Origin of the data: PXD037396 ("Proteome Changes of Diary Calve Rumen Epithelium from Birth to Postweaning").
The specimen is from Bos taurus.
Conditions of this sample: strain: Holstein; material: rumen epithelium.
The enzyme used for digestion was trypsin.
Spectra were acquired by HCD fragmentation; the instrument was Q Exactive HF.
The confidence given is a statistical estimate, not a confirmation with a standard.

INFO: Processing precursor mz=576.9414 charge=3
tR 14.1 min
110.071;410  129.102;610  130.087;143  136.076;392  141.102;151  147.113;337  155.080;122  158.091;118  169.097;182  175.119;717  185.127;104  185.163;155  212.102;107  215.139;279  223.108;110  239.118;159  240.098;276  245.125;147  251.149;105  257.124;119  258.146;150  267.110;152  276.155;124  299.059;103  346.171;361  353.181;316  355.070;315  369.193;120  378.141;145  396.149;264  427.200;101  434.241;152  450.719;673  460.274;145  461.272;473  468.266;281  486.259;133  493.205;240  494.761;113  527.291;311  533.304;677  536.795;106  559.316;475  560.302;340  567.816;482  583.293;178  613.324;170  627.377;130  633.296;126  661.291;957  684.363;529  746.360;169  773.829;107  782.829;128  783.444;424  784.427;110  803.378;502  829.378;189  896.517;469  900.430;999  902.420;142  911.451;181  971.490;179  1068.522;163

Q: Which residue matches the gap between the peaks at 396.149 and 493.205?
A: The difference is 97.056, which corresponds to proline (P), residue mass 97.053.

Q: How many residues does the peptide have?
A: The peptide has 16 residues.

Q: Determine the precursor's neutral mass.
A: Evaluating 3 × (m/z − 1.00728) gives 1727.802 Da.

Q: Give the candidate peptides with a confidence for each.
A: HEEPPAPAPGYDVHGR (prob. 99%)

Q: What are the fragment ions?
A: [(900.430, "y8"), (661.291, "b6"), (175.119, "y1"), (450.719, "y8 2+"), (803.378, "y7"), (110.071, "imm. H"), (136.076, "imm. Y"), (468.266, "y4"), (396.149, "b3"), (493.205, "b4"), (829.378, "b8"), (583.293, "y5"), (746.360, "y6"), (1068.522, "y10"), (239.118, "a2"), (267.110, "b2"), (434.241, "PPAPA internal"), (378.141, "b3-H2O"), (633.296, "a6"), (369.193, "y3"), (158.091, "y1-NH3")]

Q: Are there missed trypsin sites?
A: No site was missed.

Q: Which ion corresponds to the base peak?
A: m/z 900.430 represents y8, namely the last 8 residues (PGYDVHGR), charge 1+.

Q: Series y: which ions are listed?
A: y1, y3, y4, y5, y6, y7, y8 and y10.

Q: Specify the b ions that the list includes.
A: b2, b3, b4, b6 and b8.